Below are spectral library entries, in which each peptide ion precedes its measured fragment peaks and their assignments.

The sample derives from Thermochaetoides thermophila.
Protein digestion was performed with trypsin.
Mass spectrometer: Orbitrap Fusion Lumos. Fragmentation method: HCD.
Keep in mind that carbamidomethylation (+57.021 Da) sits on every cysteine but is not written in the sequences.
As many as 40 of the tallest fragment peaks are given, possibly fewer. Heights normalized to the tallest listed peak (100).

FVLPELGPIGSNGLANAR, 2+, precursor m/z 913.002
183.149 6 [int LP-CO]
199.107 11 [int PE-CO]
211.144 5 [int LP]
219.149 38 [a2]
227.102 38 [int PE]
246.155 4 [y2]
247.144 48 [b2]
268.166 3 [int LGP]
312.191 3
340.186 34 [int LPE]
360.228 6 [b3]
397.208 12 [int PELG]
431.236 6 [y4]
487.255 4
535.290 11 [y11^2+]
544.276 4
558.327 4 [a5]
563.802 8 [y12^2+]
579.348 6
586.323 6 [b5]
601.342 7 [y6]
607.345 5 [int PELGPI]
620.342 7 [y13^2+]
699.405 3 [b6]
715.384 7 [y7]
724.384 5 [y15-H2O^2+]
733.391 44 [y15^2+]
789.932 11 [y16^2+]
802.416 11 [y8]
859.437 45 [y9]
869.413 4
972.520 6 [y10]
1069.443 3
1069.573 66 [y11]
1109.571 6 [y12-NH3]
1126.594 100 [y12]
1239.679 33 [y13]
1368.724 11 [y14]
1448.757 3
1465.773 57 [y15]
ID confidence: near certain

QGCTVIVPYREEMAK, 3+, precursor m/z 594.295
185.165 19 [int VI-CO]
186.087 8 [b2]
201.123 9 [y2-NH3]
213.160 14 [int VI]
218.150 9 [y2]
301.097 5
314.208 8 [int TVI]
321.119 17
329.092 23 [b3-NH3]
339.130 14
349.191 5 [y3]
392.193 6
412.129 12
430.139 8 [b4-NH3]
511.197 9
512.250 69 [y8^2+]
528.224 12 [b5-H2O]
561.784 32 [y9^2+]
588.292 54 [parent-H2O^3+]
618.326 37 [y10^2+]
641.307 17 [b6-H2O]
667.860 18 [y11^2+]
675.309 6 [int PYREE]
707.843 12 [b12-H2O^2+]
718.384 15 [y12^2+]
740.375 6 [b7-H2O]
773.363 10 [b13-H2O^2+]
798.399 6 [y13^2+]
806.350 6 [int PYREEM]
808.881 9 [b14-H2O^2+]
826.910 4 [y14^2+]
877.387 13
895.397 9
926.439 5 [y7]
976.455 4
1005.480 5 [y8-H2O]
1006.470 7 [y8-NH3]
1023.491 100 [y8]
1122.560 20 [y9]
1235.643 12 [y10]
ID confidence: near certain

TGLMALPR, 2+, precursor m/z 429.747
203.085 3 [int MA]
212.139 2
217.137 8 [int LM-CO]
227.139 5
230.150 1
244.166 1 [a3]
245.132 3 [int LM]
254.150 3 [b3-H2O]
255.145 22 [y2-NH3]
272.161 15 [b3]
272.173 9 [y2]
294.170 2 [y5^2+]
316.169 3 [int LMA]
359.029 3
368.229 2 [y3-NH3]
373.191 1 [int GLMA]
385.151 1
385.256 15 [y3]
420.742 2 [parent-H2O^2+]
456.293 71 [y4]
587.333 100
700.417 18 [y6]
757.438 20 [y7]
ID confidence: near certain

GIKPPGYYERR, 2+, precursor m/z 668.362
240.134 4
258.146 3
281.197 3 [b3-H2O]
331.220 7 [y2]
357.214 11
396.260 5 [b4]
441.214 3
462.220 5 [y7-NH3^2+]
470.737 7 [y7^2+]
510.257 7 [y8-H2O^2+]
510.749 20 [y8-NH3^2+]
519.262 100 [y8^2+]
567.351 3
574.797 3 [y9-NH3^2+]
583.309 17 [y9^2+]
616.729 4
628.815 5
637.819 6
650.837 7
658.848 4
659.344 6
659.843 9 [parent-NH3^2+]
707.297 3
768.350 6
784.358 4
850.392 4
863.405 9
881.418 8
904.477 3
923.435 7 [y7-NH3]
940.463 15 [y7]
954.527 3
978.486 25
1005.507 4 [b9]
1020.489 15 [y8-NH3]
1037.515 31 [y8]
1077.555 7
1106.535 4
1161.604 7 [b10]
1179.615 5
ID confidence: near certain

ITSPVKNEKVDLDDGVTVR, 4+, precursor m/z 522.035
187.144 18 [a2]
188.121 4 [y3^2+]
189.087 4 [int TS]
197.128 11 [b2-H2O]
201.123 8 [int VT]
215.139 13 [b2]
274.187 12 [y2]
284.160 10 [b3-H2O]
331.209 5
375.235 100 [y3]
474.303 13 [y4]
531.325 25 [y5]
569.808 4
589.319 5
595.323 15 [y16^3+]
613.325 7
618.329 7
624.334 15 [y17^3+]
646.351 18 [y6]
652.347 5
655.833 5
658.016 9 [y18^3+]
670.839 5
699.350 7
720.390 7 [b13^2+]
721.364 5 [y13-H2O^2+]
730.373 5 [y13^2+]
743.364 4 [y7-H2O]
750.374 4
761.379 11 [y7]
777.905 4 [b14^2+]
794.420 8 [y14^2+]
806.414 5 [b15^2+]
806.916 6 [b15^2+ isotope]
874.462 6 [y8]
892.481 7 [y16^2+]
892.982 9 [y16^2+ isotope]
989.489 11 [y9]
1088.558 4 [y10]
1310.657 4
ID confidence: near certain